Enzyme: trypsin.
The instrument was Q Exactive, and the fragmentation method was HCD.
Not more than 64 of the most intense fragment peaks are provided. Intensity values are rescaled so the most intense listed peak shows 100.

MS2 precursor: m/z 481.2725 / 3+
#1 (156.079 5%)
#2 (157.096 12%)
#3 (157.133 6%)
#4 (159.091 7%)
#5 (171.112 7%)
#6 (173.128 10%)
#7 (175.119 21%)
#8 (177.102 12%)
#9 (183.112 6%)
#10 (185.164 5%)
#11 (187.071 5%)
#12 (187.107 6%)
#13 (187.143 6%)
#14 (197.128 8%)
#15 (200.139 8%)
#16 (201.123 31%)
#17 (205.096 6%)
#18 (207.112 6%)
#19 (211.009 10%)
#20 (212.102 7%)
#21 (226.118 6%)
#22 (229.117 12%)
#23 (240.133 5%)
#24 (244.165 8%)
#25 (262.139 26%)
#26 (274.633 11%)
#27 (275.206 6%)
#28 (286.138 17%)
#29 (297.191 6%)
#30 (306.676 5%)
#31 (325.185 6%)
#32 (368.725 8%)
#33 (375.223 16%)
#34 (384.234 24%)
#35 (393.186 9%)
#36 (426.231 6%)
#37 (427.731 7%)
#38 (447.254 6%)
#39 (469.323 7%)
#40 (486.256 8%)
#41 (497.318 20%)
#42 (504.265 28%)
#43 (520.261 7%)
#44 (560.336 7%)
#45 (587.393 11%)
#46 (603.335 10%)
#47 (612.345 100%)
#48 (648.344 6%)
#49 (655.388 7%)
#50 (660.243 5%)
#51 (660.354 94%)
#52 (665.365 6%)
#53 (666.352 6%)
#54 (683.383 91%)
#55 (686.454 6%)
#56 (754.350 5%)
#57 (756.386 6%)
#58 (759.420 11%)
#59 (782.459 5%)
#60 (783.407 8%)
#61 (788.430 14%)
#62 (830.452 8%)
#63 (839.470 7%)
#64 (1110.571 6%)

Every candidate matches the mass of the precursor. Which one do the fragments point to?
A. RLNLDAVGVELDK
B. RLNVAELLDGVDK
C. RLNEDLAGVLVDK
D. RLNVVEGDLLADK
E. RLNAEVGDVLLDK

Final answer: A, RLNLDAVGVELDK.

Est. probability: 99%
Matched peaks: 157.10 [int(VG)], 171.11 [int(AV)], 187.07 [int(DA)], 201.12 [int(LD-CO)], 229.12 [int(LD)], 262.14 [y2], 286.14 [int(DAV)], 306.68 [b5(2+)], 375.22 [y3], 384.23 [b3], 469.32 [a4], 486.26 [y4-H2O], 497.32 [b4], 504.27 [y4], 603.34 [y5], 612.35 [b5], 648.34 [b12(2+)], 655.39 [a6], 660.35 [y6], 665.37 [b6-H2O], 666.35 [b6-NH3], 683.38 [b6], 759.42 [y7], 830.45 [y8], 839.47 [b8]